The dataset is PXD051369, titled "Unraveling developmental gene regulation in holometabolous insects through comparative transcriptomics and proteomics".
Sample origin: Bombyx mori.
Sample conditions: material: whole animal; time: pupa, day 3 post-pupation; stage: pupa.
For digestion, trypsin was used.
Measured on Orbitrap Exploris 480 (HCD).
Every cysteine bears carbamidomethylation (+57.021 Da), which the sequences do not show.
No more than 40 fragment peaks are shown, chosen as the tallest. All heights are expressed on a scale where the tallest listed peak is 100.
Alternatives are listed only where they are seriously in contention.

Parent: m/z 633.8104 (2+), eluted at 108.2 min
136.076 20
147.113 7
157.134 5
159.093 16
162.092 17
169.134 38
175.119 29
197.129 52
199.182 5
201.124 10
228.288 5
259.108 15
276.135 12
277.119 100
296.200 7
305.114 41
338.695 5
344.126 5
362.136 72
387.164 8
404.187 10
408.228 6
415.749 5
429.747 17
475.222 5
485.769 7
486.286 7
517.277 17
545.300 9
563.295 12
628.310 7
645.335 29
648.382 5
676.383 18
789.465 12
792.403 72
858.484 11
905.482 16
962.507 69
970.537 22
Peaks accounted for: 175.119 (y1), 404.187 (y3), 517.277 (y4), 645.335 (y5), 792.403 (y6), 905.482 (y7), 962.507 (y8), 563.295 (y9++), 305.114 (b2), 362.136 (b3), 475.222 (b4), 387.164 (y3-NH3), 628.310 (y5-NH3), 344.126 (b3-H2O), 277.119 (a2), 276.135 (int FQ), 136.076 (immonium Y)
Hits: {"[Delta:H(2)C(2)]-DYGLFQINDR": "probable"}
Modified residues: an acetaldehyde adduct on the N-terminus
Calculated mass: 1265.6041 Da
Precursor error: +1.7 ppm
Backbone bonds with an ion: 8 of 9
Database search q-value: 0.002
Protein's organism: Bombyx mori
Observed mass: 1265.606 Da
Order taken from the database: N8-D9